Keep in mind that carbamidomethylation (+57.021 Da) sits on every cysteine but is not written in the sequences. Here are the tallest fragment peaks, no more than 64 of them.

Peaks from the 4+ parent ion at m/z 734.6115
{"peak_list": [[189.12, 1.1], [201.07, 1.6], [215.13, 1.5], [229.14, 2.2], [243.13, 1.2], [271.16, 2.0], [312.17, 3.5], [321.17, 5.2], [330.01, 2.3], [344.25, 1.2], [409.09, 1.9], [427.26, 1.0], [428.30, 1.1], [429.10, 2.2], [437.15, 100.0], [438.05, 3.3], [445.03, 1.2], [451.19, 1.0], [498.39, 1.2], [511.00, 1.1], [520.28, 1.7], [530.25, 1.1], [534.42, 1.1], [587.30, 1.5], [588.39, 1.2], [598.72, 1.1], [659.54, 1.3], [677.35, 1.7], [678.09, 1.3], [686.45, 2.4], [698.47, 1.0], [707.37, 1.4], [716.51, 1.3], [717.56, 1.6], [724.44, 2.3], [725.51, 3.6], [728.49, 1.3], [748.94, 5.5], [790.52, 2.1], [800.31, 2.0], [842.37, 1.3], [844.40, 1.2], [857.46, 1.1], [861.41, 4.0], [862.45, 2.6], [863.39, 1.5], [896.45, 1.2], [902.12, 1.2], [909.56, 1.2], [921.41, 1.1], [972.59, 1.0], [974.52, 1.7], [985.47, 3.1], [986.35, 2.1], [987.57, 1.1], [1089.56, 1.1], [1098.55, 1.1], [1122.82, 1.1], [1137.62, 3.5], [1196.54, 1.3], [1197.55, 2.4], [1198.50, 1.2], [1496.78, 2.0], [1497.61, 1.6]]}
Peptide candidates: {"ENLDEEMLYGSRVGIMILSSSYVSSR": 0.65}
Precursor neutral mass: 2934.417 Da
Fragment assignments: 437.15: y8++ | 985.47: y9 | 861.41: b7 | 1137.62: b9 | 862.45: b7 iso1 | 986.35: y9 iso1

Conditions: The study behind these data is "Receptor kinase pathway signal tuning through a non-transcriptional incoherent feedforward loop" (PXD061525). Sample source (organism): Arabidopsis thaliana. Recorded for this sample: treatment: CLE45 peptide; material: roots; dose: 20 nM; time: 3 h treatment; extract: anti-GFP immunoprecipitate, gel lane 15-250 kDa. The sample was digested using trypsin. The mass spectrometer was Orbitrap Fusion. MS2 resolution: low (0.5 m/z tolerance).